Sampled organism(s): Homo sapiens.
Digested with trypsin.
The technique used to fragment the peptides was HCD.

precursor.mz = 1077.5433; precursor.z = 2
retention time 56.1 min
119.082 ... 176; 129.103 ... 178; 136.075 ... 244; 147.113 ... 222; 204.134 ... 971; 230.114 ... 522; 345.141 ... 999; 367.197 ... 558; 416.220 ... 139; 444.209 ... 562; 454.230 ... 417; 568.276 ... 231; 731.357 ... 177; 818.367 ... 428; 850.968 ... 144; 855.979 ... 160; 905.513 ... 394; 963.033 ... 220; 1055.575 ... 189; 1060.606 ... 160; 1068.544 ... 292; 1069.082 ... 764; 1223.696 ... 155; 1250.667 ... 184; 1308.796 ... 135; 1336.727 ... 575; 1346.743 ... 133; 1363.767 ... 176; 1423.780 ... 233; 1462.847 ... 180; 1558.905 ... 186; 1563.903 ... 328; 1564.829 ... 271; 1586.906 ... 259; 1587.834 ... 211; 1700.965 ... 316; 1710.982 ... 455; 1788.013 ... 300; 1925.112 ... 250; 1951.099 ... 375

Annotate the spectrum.
147.113	y1
204.134	y2
367.197	y3
454.230	y4
568.276	y5
818.367	y7
230.114	b2
345.141	b3
444.209	b4
1336.727	b11
129.103	y1-H2O
1068.544	parent-H2O++
136.075	immonium Y

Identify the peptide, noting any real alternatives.
TQDVFTVIRYISYNSYGK
Match confidence: 99%
Runners-up: -

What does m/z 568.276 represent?
The m/z 568.276 peak is y5, meaning the last 5 residues (NSYGK), charge 1+.

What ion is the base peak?
Ion b3 is the peak at m/z 345.141: the first 3 residues (TQD), charge 1+.